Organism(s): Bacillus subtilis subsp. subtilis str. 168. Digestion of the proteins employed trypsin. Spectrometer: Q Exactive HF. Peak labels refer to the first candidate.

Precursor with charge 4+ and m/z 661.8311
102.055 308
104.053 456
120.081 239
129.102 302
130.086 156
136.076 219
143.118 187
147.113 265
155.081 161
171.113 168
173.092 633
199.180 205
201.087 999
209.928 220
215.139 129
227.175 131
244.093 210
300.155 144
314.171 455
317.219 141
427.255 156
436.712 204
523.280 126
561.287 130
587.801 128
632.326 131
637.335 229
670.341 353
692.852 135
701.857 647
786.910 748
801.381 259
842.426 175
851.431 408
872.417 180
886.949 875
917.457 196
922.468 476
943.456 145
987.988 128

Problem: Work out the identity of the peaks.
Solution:
147.11: y(1) +K
317.22: y(3) +AV
561.29: y(5) +ED
632.33: y(6) +A
917.46: y(9) +GDL
523.28: y(10)^2+ +K
587.80: y(11)^2+ +E
637.34: y(12)^2+ +V
701.86: y(13)^2+ +E
786.91: y(15)^2+ +GI
851.43: y(16)^2+ +E
886.95: y(17)^2+ +A
922.47: y(18)^2+ +A
987.99: y(19)^2+ +M
201.09: b(2) +AE
314.17: b(3) +L
427.26: b(4) +L
670.34: b(6) +DQ
801.38: b(7) +M
872.42: b(8) +A
943.46: b(9) +A
129.10: y(1)-H2O
130.09: y(1)-NH3
842.43: y(8)-H2O
692.85: y(13)-H2O^2+
173.09: a(2)
143.12: internal-GI-CO
171.11: internal-GI
199.18: internal-LL-CO
227.18: internal-LL
244.09: internal-DQ
300.16: internal-EGI
102.06: immonium E
104.05: immonium M

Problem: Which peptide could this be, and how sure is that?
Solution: AELLDQMAAEGIEVEKGDLAEDAVK
Certainty: very high
Lower-ranked matches: none found

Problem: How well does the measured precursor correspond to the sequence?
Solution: Referenced to the computed m/z of 661.8310, the error is +0.1 ppm.

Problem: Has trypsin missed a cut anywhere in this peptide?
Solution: 1, located after K16.

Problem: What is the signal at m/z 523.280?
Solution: The ion y(10)^2+ accounts for m/z 523.280: the last 10 residues (KGDLAEDAVK), charge 2+.